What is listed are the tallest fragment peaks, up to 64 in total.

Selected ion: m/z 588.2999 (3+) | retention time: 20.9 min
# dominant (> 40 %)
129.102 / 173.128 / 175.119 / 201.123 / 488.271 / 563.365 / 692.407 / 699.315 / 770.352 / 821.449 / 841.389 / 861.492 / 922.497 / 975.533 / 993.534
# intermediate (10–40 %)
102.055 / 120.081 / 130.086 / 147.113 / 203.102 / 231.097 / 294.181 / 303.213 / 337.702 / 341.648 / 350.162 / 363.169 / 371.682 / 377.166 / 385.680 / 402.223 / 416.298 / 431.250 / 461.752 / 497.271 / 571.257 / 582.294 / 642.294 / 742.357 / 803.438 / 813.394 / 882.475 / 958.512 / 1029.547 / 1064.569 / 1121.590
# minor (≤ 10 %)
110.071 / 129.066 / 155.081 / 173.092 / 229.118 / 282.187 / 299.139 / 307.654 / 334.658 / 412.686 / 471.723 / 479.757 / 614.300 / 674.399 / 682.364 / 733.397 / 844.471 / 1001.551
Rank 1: GQRDNAGAATEEFIKR
Match probability: 99%
Precursor error: +1.2 ppm | Explained intensity: 65% | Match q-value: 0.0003 | From protein: Fructose-bisphosphate aldolase C (ALDOC, P09972) | Protein positions: 316-331 | Species: Homo sapiens | Neutral mass: 1761.878 Da | Residues the ladder does not order: G1-N5
Assigned peaks:
* 175.119 = y1
* 303.213 = y2
* 416.298 = y3
* 563.365 = y4
* 282.187 = y4++
* 692.407 = y5
* 821.449 = y6
* 922.497 = y7
* 461.752 = y7++
* 993.534 = y8
* 497.271 = y8++
* 1064.569 = y9
* 1121.590 = y10
* 571.257 = b5
* 642.294 = b6
* 699.315 = b7
* 350.162 = b7++
* 770.352 = b8
* 385.680 = b8++
* 841.389 = b9
* 471.723 = b10++
* 674.399 = y5-H2O
* 337.702 = y5-H2O++
* 803.438 = y6-H2O
* 402.223 = y6-H2O++
* 341.648 = b7-NH3++
* 377.166 = b8-NH3++
* 412.686 = b9-NH3++
* 614.300 = a6
* 742.357 = a8
* 813.394 = a9
* 582.294 = precursor-H2O+++
* 129.066 = internal AG
* 155.081 = internal AT-H2O
* 173.092 = internal AT
* 203.102 = internal TE-CO
* 231.097 = internal TE
* 102.055 = imm. E
* 120.081 = imm. F
Looks chimeric with: SLNPNRVTFK (2+), giving y1 147.113, b2 201.123, y2 294.181, b6 682.364, y7 861.492, b8 882.475, y8 975.533, b9 1029.547

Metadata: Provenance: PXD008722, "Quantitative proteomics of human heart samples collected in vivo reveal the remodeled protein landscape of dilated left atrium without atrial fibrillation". The sample material stems from Homo sapiens. Sample details: material: right atrium biopsy; clinical group: mitral valve regurgitation; fraction: 10. Proteins were proteolysed with trypsin. Recorded with HCD fragmentation (instrument: Q Exactive).